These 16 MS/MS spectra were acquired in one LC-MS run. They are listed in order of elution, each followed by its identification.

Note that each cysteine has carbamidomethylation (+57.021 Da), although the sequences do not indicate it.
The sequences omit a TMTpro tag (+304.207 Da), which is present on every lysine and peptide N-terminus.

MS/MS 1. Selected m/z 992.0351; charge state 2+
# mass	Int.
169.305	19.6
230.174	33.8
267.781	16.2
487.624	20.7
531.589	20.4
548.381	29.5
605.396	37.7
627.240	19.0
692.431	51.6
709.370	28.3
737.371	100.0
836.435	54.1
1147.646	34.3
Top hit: DSTEVPDGSVSGPK
ID confidence: 0.90
Not ruled out: none in contention
Monoisotopic mass: 1982.0453 Da; Protein: Transport and Golgi organization protein 1 homolog (Mia3, Q8BI84); Taxon: Mus musculus
Interpreted peaks: 548.38 is y2; 605.40 is y3; 692.43 is y4; 709.37 is a4; 737.37 is b4; 836.44 is b5; 1147.65 is y9

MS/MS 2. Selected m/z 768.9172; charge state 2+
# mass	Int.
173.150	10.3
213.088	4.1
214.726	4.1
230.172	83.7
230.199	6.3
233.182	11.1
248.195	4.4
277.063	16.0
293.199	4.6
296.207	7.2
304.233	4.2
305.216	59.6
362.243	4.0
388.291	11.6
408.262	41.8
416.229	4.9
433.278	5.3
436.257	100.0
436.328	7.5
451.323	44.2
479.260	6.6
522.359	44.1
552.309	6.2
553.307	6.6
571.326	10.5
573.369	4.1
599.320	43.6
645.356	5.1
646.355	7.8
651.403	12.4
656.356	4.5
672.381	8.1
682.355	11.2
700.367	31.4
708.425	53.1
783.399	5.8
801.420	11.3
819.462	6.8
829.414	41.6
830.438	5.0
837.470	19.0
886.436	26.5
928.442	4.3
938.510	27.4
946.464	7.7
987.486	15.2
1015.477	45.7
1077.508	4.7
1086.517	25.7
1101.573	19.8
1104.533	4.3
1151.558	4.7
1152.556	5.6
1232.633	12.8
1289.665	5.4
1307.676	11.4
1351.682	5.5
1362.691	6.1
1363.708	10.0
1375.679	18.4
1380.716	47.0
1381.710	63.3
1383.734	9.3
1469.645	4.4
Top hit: MYTEGEAK
ID confidence: 0.99
Not ruled out: none in contention
Monoisotopic mass: 1535.8151 Da; Protein: Acylphosphatase-2 (Acyp2, P56375); Taxon: Mus musculus
Interpreted peaks: 305.22 is tag ion; 408.26 is a1; 436.26 is b1; 451.32 is y1; 522.36 is y2; 571.33 is a2; 599.32 is b2; 651.40 is y3; 672.38 is a3; 682.36 is b3-18; 700.37 is b3; 708.43 is y4; 801.42 is a4; 819.46 is y5-18; 829.41 is b4; 837.47 is y5; 886.44 is b5; 938.51 is y6; 987.49 is a6; 1015.48 is b6; 1086.52 is b7; 1101.57 is y7

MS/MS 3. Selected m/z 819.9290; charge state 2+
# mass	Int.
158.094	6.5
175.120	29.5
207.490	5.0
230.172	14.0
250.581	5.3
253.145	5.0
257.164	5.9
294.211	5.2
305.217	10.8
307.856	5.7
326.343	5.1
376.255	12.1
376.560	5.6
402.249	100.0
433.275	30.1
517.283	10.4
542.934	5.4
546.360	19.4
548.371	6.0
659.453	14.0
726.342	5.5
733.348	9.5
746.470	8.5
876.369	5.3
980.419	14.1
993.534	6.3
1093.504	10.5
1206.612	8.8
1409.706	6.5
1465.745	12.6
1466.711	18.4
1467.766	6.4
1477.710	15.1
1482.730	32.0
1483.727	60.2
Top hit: QLISCSEDGAVR
ID confidence: 0.99
Not ruled out: none in contention
Monoisotopic mass: 1637.8368 Da; Protein: WD repeat-containing protein 41 (Wdr41, Q3UDP0); Taxon: Mus musculus
Interpreted peaks: 158.09 is y1-17; 175.12 is y1; 257.16 is y2-17; 305.22 is tag ion; 402.25 is y4; 433.28 is b1; 517.28 is y5; 546.36 is b2; 659.45 is b3; 733.35 is y7; 746.47 is b4; 876.37 is y8-17; 980.42 is y9; 993.53 is b6; 1093.50 is y10

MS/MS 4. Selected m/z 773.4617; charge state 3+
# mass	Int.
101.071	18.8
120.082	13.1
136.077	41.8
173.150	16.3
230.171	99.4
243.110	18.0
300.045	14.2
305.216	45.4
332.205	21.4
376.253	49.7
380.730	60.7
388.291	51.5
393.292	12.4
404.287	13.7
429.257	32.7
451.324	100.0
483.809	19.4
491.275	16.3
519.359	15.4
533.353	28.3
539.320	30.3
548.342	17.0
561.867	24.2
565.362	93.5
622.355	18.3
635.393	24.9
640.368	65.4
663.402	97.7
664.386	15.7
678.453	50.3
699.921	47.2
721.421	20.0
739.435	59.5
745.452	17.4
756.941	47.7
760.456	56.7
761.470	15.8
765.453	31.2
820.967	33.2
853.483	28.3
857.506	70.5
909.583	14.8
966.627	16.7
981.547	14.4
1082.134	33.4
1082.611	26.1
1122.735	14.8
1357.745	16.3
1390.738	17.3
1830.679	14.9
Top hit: AKGTVGFENQINK
ID confidence: 0.99
Not ruled out: none in contention
Monoisotopic mass: 2317.3576 Da; Protein: Glutamate decarboxylase 1 (Gad1, P48318); Taxon: Mus musculus
Interpreted peaks: 101.07 is immonium Q; 120.08 is immonium F; 305.22 is tag ion; 376.25 is b1; 451.32 is y1; 483.81 is b4^2; 533.35 is b5^2; 548.34 is y2-17; 561.87 is b6^2; 565.36 is y2; 635.39 is b7^2; 678.45 is y3; 699.92 is b8^2; 756.94 is b9^2; 820.97 is b10^2; 966.63 is b4; 1122.74 is b6
Probable second peptide in the scan: AYTVNQETSYPPPDK, charge 3, m/z 773.41; its peaks: 539.32 is b2; 640.37 is b3; 663.40 is y3; 739.44 is b4; 760.46 is y4; 853.48 is b5; 857.51 is y5

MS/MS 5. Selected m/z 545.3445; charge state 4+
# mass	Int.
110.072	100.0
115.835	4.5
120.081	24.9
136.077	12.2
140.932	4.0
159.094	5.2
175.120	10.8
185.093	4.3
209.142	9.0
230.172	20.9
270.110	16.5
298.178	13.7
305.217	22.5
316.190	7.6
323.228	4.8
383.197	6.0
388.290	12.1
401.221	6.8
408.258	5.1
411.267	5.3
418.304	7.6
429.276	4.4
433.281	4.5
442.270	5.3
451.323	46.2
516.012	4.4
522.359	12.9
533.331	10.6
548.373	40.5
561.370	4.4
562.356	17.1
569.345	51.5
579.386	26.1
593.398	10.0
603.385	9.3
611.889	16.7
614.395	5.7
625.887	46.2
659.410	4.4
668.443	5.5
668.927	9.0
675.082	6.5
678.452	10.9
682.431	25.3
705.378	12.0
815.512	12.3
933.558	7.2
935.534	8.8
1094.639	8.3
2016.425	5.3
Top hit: LDGDKLIHVQK
ID confidence: 0.99
Not ruled out: none in contention
Monoisotopic mass: 2177.3354 Da; Protein: Fatty acid-binding protein, brain (Fabp7, P51880); Taxon: Mus musculus
Interpreted peaks: 110.07 is immonium H; 305.22 is tag ion; 408.26 is y4^2; 418.30 is b1; 451.32 is y1; 533.33 is b2; 561.37 is y2-18; 562.36 is a3; 569.35 is b5^2; 579.39 is y2; 625.89 is b6^2; 678.45 is y3; 682.43 is b7^2; 705.38 is b4; 815.51 is y4

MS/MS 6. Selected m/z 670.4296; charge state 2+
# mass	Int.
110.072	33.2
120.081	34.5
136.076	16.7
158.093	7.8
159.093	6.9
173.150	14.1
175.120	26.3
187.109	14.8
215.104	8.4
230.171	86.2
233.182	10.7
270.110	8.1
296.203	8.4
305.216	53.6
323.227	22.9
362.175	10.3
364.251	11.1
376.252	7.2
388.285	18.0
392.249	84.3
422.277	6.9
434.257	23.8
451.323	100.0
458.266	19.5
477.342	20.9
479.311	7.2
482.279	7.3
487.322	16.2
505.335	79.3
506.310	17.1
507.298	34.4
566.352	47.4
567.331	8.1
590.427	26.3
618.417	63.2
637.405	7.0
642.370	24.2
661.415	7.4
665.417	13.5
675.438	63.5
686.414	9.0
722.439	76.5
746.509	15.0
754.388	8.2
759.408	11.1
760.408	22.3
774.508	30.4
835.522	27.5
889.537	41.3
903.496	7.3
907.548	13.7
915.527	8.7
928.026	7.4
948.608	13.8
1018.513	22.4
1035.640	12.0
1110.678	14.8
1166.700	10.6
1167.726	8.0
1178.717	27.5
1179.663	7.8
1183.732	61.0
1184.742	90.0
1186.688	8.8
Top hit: SLIGVDK
ID confidence: 0.99
Not ruled out: none in contention
Monoisotopic mass: 1338.8368 Da; Protein: Rab11 family-interacting protein 5 (Rab11fip5, Q8R361); Taxon: Mus musculus
Interpreted peaks: 187.11 is int. VD-28; 215.10 is int. VD; 305.22 is tag ion; 364.25 is a1; 392.25 is b1; 451.32 is y1; 477.34 is a2; 487.32 is b2-18; 505.34 is b2; 566.35 is y2; 590.43 is a3; 618.42 is b3; 665.42 is y3; 675.44 is b4; 722.44 is y4; 746.51 is a5; 774.51 is b5; 835.52 is y5; 889.54 is b6; 948.61 is y6

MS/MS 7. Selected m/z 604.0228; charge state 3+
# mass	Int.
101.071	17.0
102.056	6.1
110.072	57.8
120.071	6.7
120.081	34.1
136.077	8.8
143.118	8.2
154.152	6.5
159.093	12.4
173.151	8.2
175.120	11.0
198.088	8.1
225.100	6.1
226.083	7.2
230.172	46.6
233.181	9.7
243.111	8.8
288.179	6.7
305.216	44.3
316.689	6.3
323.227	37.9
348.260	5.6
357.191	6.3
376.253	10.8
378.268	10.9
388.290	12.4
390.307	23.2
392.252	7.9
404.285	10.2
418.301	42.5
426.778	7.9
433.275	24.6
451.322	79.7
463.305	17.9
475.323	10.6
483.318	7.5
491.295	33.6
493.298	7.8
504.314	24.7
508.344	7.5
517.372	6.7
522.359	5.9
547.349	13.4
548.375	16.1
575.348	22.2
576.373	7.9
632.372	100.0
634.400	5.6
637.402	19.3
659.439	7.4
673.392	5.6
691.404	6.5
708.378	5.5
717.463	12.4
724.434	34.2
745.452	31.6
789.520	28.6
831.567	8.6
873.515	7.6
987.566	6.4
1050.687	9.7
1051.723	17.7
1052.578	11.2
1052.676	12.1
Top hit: QAAGIQNVSWK
ID confidence: 0.99
Not ruled out: none in contention
Monoisotopic mass: 1809.0394 Da; Protein: Ubiquinone biosynthesis monooxygenase COQ6, mitochondrial (Coq6, Q8R1S0); Taxon: Mus musculus
Interpreted peaks: 101.07 is immonium Q; 159.09 is immonium W; 305.22 is tag ion; 433.28 is b1; 451.32 is y1; 504.31 is b2; 547.35 is a3; 575.35 is b3; 632.37 is b4; 637.40 is y2; 717.46 is a5; 724.43 is y3; 745.45 is b5; 873.52 is b6; 987.57 is b7

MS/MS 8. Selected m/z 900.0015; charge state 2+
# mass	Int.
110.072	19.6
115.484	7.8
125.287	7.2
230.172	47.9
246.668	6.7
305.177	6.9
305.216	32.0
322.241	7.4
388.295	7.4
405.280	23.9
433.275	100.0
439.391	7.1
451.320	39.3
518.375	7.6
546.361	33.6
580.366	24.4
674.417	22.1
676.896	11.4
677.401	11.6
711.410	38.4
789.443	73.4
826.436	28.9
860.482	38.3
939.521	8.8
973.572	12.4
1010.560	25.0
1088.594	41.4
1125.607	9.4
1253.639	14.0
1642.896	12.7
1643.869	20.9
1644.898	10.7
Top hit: QIQDAIDMEK
ID confidence: 0.99
Not ruled out: none in contention
Monoisotopic mass: 1797.9792 Da; Protein: ATP synthase peripheral stalk subunit b, mitochondrial (Atp5pb, Q9CQQ7); Taxon: Mus musculus
Interpreted peaks: 305.22 is tag ion; 405.28 is a1; 433.28 is b1; 451.32 is y1; 518.38 is a2; 546.36 is b2; 580.37 is y2; 674.42 is b3; 711.41 is y3; 789.44 is b4; 826.44 is y4; 860.48 is b5; 939.52 is y5; 973.57 is b6; 1010.56 is y6; 1088.59 is b7; 1253.64 is y8

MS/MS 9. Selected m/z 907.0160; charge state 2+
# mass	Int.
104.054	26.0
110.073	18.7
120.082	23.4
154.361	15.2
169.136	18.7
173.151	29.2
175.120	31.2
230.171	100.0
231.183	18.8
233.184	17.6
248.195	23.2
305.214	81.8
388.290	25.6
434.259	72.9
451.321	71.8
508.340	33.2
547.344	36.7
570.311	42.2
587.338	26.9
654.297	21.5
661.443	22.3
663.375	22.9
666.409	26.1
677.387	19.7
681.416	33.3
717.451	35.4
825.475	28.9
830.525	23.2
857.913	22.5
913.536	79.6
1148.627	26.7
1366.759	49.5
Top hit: ELLGLSDDGGTK
ID confidence: 0.99
Not ruled out: none in contention
Monoisotopic mass: 1812.0126 Da; Protein: GTPase-activating Rap/Ran-GAP domain-like protein 3 (Garnl3, Q3V0G7); Taxon: Mus musculus
Interpreted peaks: 305.21 is tag ion; 434.26 is b1; 451.32 is y1; 547.34 is b2; 666.41 is y4; 717.45 is b4; 830.53 is b5

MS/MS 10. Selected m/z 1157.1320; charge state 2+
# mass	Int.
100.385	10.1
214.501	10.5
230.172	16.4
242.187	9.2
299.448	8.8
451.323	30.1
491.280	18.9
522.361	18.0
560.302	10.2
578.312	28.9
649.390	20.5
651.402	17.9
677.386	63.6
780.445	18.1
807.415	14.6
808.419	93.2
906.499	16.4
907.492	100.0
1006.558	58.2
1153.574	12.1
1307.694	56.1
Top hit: GESVMVVPTLSEEEAK
ID confidence: 0.99
Not ruled out: none in contention
Monoisotopic mass: 2312.2431 Da; Protein: Peroxiredoxin-6 (Prdx6, O08709); Taxon: Mus musculus
Interpreted peaks: 451.32 is y1; 491.28 is b2; 522.36 is y2; 560.30 is b3-18; 578.31 is b3; 649.39 is a4; 651.40 is y3; 677.39 is b4; 780.45 is y4; 808.42 is b5; 907.49 is b6; 1006.56 is b7; 1307.69 is y9

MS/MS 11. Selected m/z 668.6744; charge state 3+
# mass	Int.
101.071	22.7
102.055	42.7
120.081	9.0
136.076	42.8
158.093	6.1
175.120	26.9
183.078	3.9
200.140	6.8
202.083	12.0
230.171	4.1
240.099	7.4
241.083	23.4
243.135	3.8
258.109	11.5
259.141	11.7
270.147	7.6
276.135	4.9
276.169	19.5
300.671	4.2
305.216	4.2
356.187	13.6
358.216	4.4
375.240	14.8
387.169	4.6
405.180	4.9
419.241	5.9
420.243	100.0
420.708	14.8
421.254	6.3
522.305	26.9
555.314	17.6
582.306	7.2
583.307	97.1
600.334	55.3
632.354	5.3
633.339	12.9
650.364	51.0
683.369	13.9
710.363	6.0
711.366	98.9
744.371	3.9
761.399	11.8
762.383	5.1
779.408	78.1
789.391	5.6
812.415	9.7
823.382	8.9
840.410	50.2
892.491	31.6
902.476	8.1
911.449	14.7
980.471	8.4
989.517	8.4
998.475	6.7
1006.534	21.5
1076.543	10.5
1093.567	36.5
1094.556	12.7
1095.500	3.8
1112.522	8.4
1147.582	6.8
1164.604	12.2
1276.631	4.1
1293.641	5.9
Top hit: DYQEASNLEQFVTR
ID confidence: 0.99
Not ruled out: none in contention
Monoisotopic mass: 2002.9921 Da; Protein: N-terminal EF-hand calcium-binding protein 1 (Necab1, Q8BG18); Taxon: Mus musculus
Interpreted peaks: 101.07 is immonium Q; 102.06 is immonium E; 120.08 is immonium F; 136.08 is immonium Y; 158.09 is y1-17; 175.12 is y1; 202.08 is int. SN; 240.10 is int. QE-18; 243.14 is int. LE; 258.11 is int. QE; 259.14 is y2-17; 276.14 is int. QF; 276.17 is y2; 305.22 is tag ion; 375.24 is y3; 387.17 is int. EQF-18; 405.18 is int. EQF; 420.24 is b1; 522.31 is y4; 555.31 is a2; 583.31 is b2; 632.35 is y5-18; 633.34 is y5-17; 650.36 is y5; 683.37 is a3; 711.37 is b3; 761.40 is y6-18; 762.38 is y6-17; 779.41 is y6; 812.42 is a4; 823.38 is b4-17; 840.41 is b4; 892.49 is y7; 911.45 is b5; 980.47 is b6-18; 989.52 is y8-17; 998.48 is b6; 1006.53 is y8; 1076.54 is y9-17; 1093.57 is y9; 1095.50 is b7-17; 1112.52 is b7; 1147.58 is y10-17; 1164.60 is y10; 1276.63 is y11-17; 1293.64 is y11

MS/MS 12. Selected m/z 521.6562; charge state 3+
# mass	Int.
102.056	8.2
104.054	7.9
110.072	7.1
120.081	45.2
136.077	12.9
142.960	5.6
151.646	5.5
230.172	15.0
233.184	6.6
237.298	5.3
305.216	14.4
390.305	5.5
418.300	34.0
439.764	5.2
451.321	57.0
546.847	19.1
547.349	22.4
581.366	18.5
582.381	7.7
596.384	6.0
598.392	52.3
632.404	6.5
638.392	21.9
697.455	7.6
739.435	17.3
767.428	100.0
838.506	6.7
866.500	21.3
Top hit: IYGEVVFK
ID confidence: 0.99
Not ruled out: none in contention
Monoisotopic mass: 1561.9365 Da
Interpreted peaks: 102.06 is immonium E; 120.08 is immonium F; 136.08 is immonium Y; 305.22 is tag ion; 390.31 is a1; 418.30 is b1; 451.32 is y1; 581.37 is b2; 598.39 is y2; 638.39 is b3; 697.46 is y3; 739.44 is a4; 767.43 is b4; 838.51 is a5; 866.50 is b5

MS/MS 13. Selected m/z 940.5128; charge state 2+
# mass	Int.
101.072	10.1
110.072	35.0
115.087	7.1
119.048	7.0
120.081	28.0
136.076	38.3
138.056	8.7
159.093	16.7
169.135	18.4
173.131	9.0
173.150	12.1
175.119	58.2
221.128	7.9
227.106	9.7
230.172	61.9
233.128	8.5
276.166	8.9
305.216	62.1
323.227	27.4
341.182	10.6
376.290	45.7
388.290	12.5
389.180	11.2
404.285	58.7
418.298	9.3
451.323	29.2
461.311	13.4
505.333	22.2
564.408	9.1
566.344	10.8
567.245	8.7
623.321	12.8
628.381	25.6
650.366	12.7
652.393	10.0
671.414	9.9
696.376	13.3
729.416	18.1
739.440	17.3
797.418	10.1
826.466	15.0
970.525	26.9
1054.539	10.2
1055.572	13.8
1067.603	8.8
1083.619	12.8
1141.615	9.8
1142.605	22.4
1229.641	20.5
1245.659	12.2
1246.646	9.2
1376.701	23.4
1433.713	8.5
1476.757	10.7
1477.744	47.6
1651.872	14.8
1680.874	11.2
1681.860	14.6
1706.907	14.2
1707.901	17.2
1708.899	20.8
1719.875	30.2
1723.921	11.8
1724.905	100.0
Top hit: VTFSSSGITFSSVTR
ID confidence: 0.99
Not ruled out: none in contention
Monoisotopic mass: 1879.0012 Da; Protein: Junctional adhesion molecule A (F11r, O88792); Taxon: Mus musculus
Interpreted peaks: 120.08 is immonium F; 175.12 is y1; 276.17 is y2; 305.22 is tag ion; 376.29 is a1; 404.29 is b1; 505.33 is b2; 652.39 is b3; 696.38 is y6; 739.44 is b4; 797.42 is y7; 826.47 is b5; 970.53 is b7; 1054.54 is y10; 1083.62 is b8; 1476.76 is y14

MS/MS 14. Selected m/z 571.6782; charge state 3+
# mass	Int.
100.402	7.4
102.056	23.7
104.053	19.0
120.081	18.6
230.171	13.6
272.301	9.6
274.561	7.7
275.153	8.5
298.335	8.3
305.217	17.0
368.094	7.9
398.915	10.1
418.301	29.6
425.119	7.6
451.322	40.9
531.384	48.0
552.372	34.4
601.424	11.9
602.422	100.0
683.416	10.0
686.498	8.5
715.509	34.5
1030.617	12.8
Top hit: ILALEADMTK
ID confidence: 0.99
Not ruled out: none in contention
Monoisotopic mass: 1712.0039 Da
Interpreted peaks: 102.06 is immonium E; 104.05 is immonium M; 305.22 is tag ion; 418.30 is b1; 451.32 is y1; 531.38 is b2; 552.37 is y2; 602.42 is b3; 683.42 is y3; 715.51 is b4; 1030.62 is b7

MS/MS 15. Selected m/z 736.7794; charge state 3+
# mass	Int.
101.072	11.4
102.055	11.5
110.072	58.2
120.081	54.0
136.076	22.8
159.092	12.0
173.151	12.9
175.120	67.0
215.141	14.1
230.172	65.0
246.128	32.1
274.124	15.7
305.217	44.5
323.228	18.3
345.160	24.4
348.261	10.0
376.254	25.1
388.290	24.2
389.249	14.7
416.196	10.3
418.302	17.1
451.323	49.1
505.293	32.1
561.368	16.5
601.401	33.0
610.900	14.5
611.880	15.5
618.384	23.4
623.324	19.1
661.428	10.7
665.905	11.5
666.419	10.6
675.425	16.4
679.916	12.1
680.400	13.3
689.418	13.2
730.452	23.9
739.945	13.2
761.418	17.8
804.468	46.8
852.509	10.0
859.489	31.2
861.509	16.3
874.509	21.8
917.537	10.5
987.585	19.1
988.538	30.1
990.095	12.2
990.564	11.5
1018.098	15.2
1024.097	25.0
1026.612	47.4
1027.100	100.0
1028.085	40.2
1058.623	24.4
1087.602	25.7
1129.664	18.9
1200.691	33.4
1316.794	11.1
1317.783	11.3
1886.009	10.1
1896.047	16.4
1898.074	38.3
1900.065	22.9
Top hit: AELAKVEEEIVTLR
ID confidence: 0.99
Not ruled out: none in contention
Monoisotopic mass: 2207.3022 Da; Protein: Tumor protein D54 (Tpd52l2, Q9CYZ2); Taxon: Mus musculus
Interpreted peaks: 102.06 is immonium E; 175.12 is y1; 305.22 is tag ion; 348.26 is a1; 376.25 is b1; 389.25 is y3; 505.29 is b2; 561.37 is b5^2; 601.40 is y5; 610.90 is b6^2; 618.38 is b3; 661.43 is a4; 666.42 is b7-18^2; 675.43 is b7^2; 689.42 is b4; 730.45 is y6; 739.95 is b8^2; 804.47 is b9^2; 852.51 is y12^2; 859.49 is y7; 988.54 is y8; 1087.60 is y9

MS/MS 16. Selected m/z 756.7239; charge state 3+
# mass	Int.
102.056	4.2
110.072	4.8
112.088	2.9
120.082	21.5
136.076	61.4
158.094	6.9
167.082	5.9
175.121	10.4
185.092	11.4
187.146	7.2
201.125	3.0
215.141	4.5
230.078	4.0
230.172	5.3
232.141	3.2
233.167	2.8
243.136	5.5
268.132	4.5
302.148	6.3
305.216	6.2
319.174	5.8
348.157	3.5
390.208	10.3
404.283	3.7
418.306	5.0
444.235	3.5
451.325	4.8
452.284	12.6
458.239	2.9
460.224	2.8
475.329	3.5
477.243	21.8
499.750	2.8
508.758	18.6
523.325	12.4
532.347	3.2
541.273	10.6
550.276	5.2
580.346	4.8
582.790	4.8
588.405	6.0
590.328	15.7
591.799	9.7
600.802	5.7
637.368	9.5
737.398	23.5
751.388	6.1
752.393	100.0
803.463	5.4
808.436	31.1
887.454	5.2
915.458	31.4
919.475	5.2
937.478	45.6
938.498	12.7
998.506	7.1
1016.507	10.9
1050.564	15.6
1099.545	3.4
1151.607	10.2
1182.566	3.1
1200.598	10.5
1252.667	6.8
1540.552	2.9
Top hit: FAGGDYTTTIEAFISASGR
ID confidence: 0.99
Not ruled out: none in contention
Monoisotopic mass: 2267.1395 Da; Protein: Bifunctional glutamate/proline--tRNA ligase (Eprs1, Q8CGC7); Taxon: Mus musculus
Interpreted peaks: 102.06 is immonium E; 112.09 is immonium R-17; 120.08 is immonium F; 136.08 is immonium Y; 158.09 is y1-17; 175.12 is y1; 187.15 is int. TI-28; 201.13 is int. IS; 215.14 is int. TI; 230.08 is int. GGD; 232.14 is y2; 243.14 is int. IE; 302.15 is y3-17; 305.22 is tag ion; 319.17 is y3; 348.16 is int. EAF; 390.21 is y4; 452.28 is b1; 477.24 is y5; 523.33 is b2; 580.35 is b3; 590.33 is y6; 637.37 is b4; 737.40 is y7; 752.39 is b5; 808.44 is y8; 915.46 is b6; 919.48 is y9-18; 937.48 is y9; 998.51 is b7-18; 1016.51 is b7; 1050.56 is y10; 1099.55 is b8-18; 1151.61 is y11; 1200.60 is b9-18; 1252.67 is y12

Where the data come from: Sample from Mus musculus. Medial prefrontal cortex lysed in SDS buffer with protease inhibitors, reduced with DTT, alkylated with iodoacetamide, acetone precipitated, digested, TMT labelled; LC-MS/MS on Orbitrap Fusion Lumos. Experimental condition: material: medial prefrontal cortex. The sample was digested using trypsin. Instrument: Orbitrap Fusion Lumos.